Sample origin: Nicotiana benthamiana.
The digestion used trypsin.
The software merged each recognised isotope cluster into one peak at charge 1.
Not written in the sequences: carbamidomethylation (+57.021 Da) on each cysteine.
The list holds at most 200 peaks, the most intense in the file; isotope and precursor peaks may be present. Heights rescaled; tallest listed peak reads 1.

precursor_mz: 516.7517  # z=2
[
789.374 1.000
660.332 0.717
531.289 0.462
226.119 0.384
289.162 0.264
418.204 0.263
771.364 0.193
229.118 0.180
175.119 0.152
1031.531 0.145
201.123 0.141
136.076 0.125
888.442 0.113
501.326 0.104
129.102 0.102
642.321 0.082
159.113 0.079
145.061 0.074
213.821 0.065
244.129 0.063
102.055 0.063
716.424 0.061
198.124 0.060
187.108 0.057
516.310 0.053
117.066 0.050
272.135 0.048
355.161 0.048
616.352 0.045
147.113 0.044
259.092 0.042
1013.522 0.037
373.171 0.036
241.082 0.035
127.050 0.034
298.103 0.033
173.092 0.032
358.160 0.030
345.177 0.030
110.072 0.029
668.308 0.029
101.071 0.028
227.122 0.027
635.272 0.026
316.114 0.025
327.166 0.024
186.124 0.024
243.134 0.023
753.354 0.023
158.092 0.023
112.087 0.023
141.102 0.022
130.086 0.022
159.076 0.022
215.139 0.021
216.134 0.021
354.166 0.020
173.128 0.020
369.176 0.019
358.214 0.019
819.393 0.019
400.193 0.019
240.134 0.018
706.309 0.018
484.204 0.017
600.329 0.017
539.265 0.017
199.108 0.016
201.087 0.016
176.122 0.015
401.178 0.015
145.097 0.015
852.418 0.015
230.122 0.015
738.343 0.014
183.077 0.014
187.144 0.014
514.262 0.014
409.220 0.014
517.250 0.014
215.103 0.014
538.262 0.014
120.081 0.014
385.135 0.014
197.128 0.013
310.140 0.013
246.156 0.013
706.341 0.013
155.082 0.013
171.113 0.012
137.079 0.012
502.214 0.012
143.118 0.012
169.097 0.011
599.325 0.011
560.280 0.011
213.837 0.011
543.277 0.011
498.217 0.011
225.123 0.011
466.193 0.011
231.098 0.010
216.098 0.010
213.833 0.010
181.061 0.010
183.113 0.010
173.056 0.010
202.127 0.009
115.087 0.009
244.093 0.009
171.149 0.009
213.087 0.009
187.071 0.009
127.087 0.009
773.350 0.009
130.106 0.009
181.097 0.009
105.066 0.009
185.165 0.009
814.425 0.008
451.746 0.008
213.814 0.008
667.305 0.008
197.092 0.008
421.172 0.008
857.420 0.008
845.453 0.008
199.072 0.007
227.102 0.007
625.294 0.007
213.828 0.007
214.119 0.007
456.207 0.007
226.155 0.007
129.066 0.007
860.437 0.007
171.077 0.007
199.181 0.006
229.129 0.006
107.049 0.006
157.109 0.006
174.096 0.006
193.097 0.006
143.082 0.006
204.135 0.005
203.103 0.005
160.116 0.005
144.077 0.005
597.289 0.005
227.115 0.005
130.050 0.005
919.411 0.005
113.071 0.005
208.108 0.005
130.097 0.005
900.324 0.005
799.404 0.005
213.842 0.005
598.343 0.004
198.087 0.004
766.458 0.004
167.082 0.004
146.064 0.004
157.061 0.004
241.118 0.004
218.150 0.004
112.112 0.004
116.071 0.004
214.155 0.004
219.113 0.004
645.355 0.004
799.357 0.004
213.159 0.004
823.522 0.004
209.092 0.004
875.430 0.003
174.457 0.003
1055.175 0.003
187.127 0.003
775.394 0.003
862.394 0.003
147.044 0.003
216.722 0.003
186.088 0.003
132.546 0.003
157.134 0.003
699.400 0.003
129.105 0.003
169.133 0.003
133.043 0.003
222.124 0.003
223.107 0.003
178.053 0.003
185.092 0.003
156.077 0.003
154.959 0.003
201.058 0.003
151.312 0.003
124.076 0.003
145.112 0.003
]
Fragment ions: y1 (175.119) | y2 (289.162) | y3 (418.204) | y4 (531.289) | y5 (660.332) | y6 (789.374) | y7 (888.442) | b2 (145.061) | b3 (244.129) | b4 (373.171) | b5 (502.214) | y1-H2O (157.109) | y1-NH3 (158.092) | y2-NH3 (272.135) | y3-H2O (400.193) | y3-NH3 (401.178) | y4-NH3 (514.262) | y5-H2O (642.321) | y6-H2O (771.364) | b2-H2O (127.050) | b3-H2O (226.119) | b4-H2O (355.161) | b5-H2O (484.204) | b6-H2O (597.289) | a2 (117.066) | a3 (216.134) | a4 (345.177) | SV-CO internal (159.113) | SV-H2O internal (169.097) | SV internal (187.108) | VE-CO internal (201.123) | EL-CO internal (215.139) | EN-CO internal (216.098) | EL-H2O internal (225.123) | VE internal (229.118) | EE-CO internal (231.098) | EE-H2O internal (241.082) | EL internal (243.134) | EN internal (244.093) | EE internal (259.092) | VEE internal (358.160) | immonium E (102.055) | immonium R-NH3 (112.087) | b2 13C (146.064) | SV-CO internal 13C (160.116) | y1 13C (176.122) | VE-CO internal 13C (202.127) | VE internal 13C (230.122)
Assignment: GSVEELENR - 99%
PTMs: none
Molecular formula: C41H69N13O18
Mass error: +0.5 ppm
Share of listed intensity explained: 69%
Neutral mass: 1031.489 Da
Residues whose order the peaks leave open: G1-S2